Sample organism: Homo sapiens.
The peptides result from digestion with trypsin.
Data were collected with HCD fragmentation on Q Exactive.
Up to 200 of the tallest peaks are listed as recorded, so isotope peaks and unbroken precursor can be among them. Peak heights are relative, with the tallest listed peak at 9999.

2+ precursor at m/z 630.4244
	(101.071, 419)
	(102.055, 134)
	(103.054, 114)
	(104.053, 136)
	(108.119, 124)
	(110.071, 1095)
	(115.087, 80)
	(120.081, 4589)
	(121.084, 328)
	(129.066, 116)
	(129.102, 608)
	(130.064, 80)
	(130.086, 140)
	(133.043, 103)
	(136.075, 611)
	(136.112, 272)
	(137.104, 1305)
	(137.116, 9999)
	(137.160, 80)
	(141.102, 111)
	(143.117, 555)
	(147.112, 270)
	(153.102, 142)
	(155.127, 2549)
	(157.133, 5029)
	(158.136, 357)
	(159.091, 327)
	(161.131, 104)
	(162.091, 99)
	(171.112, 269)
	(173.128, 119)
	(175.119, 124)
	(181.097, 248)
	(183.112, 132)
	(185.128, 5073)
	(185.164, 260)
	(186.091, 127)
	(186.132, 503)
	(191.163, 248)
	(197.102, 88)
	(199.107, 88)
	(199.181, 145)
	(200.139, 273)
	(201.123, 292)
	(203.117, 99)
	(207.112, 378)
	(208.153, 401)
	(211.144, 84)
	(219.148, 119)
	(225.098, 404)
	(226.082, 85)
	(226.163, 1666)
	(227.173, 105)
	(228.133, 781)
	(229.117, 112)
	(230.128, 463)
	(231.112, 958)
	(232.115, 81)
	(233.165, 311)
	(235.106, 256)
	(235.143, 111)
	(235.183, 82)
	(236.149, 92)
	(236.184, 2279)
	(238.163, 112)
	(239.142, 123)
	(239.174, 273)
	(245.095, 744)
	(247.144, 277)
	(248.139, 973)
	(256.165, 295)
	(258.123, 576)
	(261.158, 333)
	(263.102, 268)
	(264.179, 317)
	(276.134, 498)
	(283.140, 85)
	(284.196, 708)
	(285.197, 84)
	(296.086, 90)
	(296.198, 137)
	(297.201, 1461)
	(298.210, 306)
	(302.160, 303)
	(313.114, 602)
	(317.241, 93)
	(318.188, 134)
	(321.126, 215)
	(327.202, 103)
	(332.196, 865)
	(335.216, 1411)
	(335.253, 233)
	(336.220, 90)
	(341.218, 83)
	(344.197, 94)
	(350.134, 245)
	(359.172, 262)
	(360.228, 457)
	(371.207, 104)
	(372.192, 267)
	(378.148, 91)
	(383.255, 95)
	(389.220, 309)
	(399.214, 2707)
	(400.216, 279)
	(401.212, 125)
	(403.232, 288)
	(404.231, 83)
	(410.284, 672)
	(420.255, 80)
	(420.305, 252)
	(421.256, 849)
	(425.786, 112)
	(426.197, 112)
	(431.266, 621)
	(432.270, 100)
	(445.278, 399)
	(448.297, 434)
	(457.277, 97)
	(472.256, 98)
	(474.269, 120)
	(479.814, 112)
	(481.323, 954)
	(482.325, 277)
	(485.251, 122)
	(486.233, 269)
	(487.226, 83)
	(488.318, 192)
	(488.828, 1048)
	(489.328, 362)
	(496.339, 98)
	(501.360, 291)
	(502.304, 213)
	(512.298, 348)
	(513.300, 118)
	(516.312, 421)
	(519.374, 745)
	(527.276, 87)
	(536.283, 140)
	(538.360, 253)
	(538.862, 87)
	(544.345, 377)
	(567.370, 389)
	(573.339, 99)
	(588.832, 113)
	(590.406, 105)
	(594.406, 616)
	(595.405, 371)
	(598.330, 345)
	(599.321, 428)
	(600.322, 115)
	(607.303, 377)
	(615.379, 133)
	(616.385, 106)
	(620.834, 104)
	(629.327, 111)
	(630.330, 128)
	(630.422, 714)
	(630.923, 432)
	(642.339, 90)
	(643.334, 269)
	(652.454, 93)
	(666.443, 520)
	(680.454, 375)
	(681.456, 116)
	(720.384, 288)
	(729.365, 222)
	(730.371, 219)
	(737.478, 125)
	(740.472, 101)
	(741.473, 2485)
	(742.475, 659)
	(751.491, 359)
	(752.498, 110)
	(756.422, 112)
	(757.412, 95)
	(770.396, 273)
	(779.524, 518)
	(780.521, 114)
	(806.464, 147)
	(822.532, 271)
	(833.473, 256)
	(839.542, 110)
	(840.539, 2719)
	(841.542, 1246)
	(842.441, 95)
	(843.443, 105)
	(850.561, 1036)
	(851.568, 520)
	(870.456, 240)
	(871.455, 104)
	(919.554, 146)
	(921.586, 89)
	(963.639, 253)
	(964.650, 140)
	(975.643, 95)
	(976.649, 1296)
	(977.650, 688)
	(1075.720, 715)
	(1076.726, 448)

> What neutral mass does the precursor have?
Mass (neutral) 1258.834 Da, computed as (m/z − 1.00728) × 2.

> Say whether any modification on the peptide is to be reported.
Yes, list a heavy SILAC label on K4 and a heavy SILAC label on K12.

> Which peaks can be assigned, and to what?
155.13 [y1+ +K(+8.01)] | 226.16 [y2+ +A] | 297.20 [y3+ +A] | 410.28 [y4+ +L] | 481.32 [y5+ +A] | 594.41 [y6+ +L] | 741.47 [y7+ +F] | 840.54 [y8+ +V] | 976.65 [y9+ +K(+8.01)] | 488.83 [y9++] | 1075.72 [y10+ +V] | 538.36 [y10++] | 185.13 [b2+ +AI] | 284.20 [b3+ +V] | 420.31 [b4+ +K(+8.01)] | 519.37 [b5+ +V] | 666.44 [b6+ +F] | 779.52 [b7+ +L] | 850.56 [b8+ +A] | 425.79 [b8++] | 963.64 [b9+ +L] | 137.12 [y1-H2O+] | 208.15 [y2-H2O+] | 501.36 [b5-H2O+] | 157.13 [a2+] | 630.42 [precursor++] | 219.15 [int(VF-CO)] | 233.17 [int(FL-CO)] | 236.18 [int(VK(+8.01))] | 247.14 [int(VF)] | 256.17 [int(ALA)] | 261.16 [int(FL)] | 298.21 [int(LAL)] | 327.20 [int(ALAA)] | 332.20 [int(FLA)] | 335.25 [int(VK(+8.01)V)] | 360.23 [int(VFL)] | 383.26 [int(K(+8.01)VF)] | 431.27 [int(VFLA)] | 445.28 [int(FLAL)] | 496.34 [int(K(+8.01)VFL)] | 120.08 [imm(F)] | 121.08 [imm(F) M+1] | 158.14 [a2+ M+1] | 186.13 [b2+ M+1] | 285.20 [b3+ M+1] | 432.27 [int(VFLA) M+1] | 482.33 [y5+ M+1] | 489.33 [y9++ M+1] | 538.86 [y10++ M+1] | 595.41 [y6+ M+1] | 630.92 [precursor++ M+1] | 742.48 [y7+ M+1] | 780.52 [b7+ M+1] | 841.54 [y8+ M+1] | 851.57 [b8+ M+1] | 964.65 [b9+ M+1] | 977.65 [y9+ M+1] | 1076.73 [y10+ M+1]

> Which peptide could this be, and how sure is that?
AIVK(+8.01)VFLALAAK(+8.01) - 0.99

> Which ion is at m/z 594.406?
m/z 594.406 is due to y6+, that is, the last 6 residues (LALAAK), charge 1+.